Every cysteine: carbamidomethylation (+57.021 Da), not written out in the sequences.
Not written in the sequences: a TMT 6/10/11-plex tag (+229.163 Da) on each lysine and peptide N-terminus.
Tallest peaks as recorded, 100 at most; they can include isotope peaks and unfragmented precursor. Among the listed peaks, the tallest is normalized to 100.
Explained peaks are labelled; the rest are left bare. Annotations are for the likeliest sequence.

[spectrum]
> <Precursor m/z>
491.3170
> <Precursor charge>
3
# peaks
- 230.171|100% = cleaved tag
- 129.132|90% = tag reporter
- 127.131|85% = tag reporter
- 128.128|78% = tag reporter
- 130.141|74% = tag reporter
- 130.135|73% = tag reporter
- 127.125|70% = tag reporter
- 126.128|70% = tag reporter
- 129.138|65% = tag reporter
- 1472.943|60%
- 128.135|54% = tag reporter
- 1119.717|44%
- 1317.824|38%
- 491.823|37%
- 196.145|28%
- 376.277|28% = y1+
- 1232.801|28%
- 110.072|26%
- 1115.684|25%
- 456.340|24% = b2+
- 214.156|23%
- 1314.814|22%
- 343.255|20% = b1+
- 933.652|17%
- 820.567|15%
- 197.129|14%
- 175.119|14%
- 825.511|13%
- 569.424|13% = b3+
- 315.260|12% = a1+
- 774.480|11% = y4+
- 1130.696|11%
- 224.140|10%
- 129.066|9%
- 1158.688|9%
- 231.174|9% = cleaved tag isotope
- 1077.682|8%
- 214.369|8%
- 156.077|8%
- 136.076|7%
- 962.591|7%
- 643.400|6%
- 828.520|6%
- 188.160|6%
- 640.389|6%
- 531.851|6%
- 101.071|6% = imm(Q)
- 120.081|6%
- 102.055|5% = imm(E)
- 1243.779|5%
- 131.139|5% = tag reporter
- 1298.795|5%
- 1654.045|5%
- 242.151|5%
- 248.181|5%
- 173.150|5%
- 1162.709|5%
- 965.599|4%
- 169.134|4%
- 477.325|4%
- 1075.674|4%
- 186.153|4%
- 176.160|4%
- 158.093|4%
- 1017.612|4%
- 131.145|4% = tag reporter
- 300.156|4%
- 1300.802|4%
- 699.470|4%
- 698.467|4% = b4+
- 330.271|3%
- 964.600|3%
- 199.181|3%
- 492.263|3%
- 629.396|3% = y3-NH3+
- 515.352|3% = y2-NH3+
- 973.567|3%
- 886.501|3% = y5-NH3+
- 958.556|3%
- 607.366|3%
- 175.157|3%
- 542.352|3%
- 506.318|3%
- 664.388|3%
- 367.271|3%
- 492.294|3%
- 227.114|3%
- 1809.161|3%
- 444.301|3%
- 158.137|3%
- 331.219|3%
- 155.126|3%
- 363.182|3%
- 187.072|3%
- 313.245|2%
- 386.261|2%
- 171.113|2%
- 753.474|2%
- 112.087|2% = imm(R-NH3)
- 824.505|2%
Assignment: ILIEQNRK - 90%
Mods: only the fixed ones
Elemental formula: C60[13C]8H120N16[15N]2O17
Theoretical neutral mass: 1470.9288 Da
From protein: Procollagen-lysine,2-oxoglutarate 5-dioxygenase 2 (PLOD2, O00469)
Organism: Homo sapiens

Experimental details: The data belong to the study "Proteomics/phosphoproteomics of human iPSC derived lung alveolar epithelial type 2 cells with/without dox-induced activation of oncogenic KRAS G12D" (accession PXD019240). Sample organism: Homo sapiens. The sample was digested using trypsin. Spectrometer: Q Exactive HF-X. These are deconvoluted peaks, so an ion of higher charge, the precursor included, can appear at its 1+ m/z.